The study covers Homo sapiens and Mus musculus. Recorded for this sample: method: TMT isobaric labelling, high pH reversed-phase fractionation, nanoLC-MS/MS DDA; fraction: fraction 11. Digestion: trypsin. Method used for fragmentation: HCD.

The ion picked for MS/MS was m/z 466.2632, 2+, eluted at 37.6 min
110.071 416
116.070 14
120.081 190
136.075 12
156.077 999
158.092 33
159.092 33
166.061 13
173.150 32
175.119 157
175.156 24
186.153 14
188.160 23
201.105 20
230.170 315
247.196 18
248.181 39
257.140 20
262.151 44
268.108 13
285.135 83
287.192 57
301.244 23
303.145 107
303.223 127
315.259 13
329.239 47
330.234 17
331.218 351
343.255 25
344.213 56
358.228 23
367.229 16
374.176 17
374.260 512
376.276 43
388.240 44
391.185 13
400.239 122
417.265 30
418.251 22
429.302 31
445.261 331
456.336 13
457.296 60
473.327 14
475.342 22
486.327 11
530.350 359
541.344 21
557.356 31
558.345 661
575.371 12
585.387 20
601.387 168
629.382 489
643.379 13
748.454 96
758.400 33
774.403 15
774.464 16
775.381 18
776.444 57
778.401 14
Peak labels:
ion	m/z
y1	156.077
y2	303.145
b1	331.218
b2	388.240
b3	445.261
b4	558.345
b5	629.382
b6	776.444
y2-H2O	285.135
a1	303.223
a3	417.265
a4	530.350
a5	601.387
a6	748.454
immonium H	110.071
immonium F	120.081
intact tag	230.170
Candidate: (tmt)-TGGLAFH
Confidence: 95%
PTMs: a TMT 6/10/11-plex tag on the N-terminus
Backbone bonds with an ion: 6 of 6
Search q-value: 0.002
Residues the ladder does not order: none